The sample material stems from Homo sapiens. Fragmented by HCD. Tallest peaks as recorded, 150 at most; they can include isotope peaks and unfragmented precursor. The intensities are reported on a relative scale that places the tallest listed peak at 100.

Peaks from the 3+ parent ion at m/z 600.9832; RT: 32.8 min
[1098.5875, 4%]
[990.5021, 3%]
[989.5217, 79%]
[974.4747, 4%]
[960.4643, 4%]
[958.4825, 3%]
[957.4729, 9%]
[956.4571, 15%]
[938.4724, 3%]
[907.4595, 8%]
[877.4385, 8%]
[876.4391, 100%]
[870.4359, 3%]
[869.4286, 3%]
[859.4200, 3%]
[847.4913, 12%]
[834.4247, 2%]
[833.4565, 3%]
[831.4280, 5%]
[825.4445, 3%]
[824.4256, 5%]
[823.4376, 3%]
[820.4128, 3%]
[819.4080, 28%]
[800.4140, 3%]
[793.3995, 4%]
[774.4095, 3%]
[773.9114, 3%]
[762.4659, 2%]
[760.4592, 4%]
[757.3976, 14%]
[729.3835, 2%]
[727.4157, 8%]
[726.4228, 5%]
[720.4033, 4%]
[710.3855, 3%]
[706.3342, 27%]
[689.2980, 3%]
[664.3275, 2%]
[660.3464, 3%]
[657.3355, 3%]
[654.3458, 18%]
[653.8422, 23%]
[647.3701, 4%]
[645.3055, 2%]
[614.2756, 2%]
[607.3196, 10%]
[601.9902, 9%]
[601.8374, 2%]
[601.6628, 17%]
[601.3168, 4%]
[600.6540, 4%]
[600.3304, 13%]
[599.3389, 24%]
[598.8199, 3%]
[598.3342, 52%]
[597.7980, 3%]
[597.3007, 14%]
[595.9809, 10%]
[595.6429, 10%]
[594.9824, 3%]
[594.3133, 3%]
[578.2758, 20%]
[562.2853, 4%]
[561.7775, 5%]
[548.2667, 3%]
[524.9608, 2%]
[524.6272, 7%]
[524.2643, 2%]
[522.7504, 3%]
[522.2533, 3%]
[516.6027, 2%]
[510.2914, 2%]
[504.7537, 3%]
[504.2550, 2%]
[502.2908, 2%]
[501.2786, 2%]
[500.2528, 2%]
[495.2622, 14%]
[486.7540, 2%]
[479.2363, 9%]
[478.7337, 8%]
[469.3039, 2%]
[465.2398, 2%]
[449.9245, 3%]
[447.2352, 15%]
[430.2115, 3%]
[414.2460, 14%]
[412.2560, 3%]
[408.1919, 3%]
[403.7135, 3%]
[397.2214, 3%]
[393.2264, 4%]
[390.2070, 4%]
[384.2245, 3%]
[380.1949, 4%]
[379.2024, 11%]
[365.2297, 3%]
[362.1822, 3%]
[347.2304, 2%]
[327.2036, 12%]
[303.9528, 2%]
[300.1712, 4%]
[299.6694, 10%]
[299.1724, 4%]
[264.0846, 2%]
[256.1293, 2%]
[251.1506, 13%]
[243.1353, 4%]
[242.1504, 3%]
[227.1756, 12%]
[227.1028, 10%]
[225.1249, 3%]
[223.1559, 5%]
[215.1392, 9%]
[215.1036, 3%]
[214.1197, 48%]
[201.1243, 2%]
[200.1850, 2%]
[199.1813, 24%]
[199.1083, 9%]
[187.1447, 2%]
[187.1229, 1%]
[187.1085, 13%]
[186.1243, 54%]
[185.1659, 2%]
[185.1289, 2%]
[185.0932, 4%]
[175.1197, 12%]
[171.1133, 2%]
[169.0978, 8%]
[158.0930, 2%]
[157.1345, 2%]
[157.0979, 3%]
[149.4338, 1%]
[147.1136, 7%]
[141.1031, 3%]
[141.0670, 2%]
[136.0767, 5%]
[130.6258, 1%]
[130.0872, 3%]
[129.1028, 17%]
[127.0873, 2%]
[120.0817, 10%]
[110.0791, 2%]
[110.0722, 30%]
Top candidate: (carb)-LQEGKNVIGLQMGTNR
Estimated probability: 0.98
Calculated mass: 1799.9312 Da | Mass error: -1.9 ppm | Matched intensity: 31% | Bond coverage: 9 of 15 | Protein: Transgelin-2 (TAGLN2, P37802) | Residues: 167-182 | Species: Homo sapiens | Observed mass: 1799.928 Da | Order taken from the database: Q2-V7, T14-N15
Peak annotations:
129.1028	a1
157.0979	b1
158.0930	y1-NH3
175.1197	y1
299.1724	internal GLQ
327.2036	internal NVI
384.2245	internal NVIG
390.2070	y3
412.2560	internal IGLQ
430.2115	y4-NH3
447.2352	y4
486.7540	y9-NH3++
495.2622	y9++
578.2758	y5
594.9824	precursor-H2O+++
689.2980	y6-NH3
706.3342	y6
819.4080	y7
820.4128	y7 isotope
859.4200	y8-NH3
876.4391	y8
877.4385	y8 isotope
989.5217	y9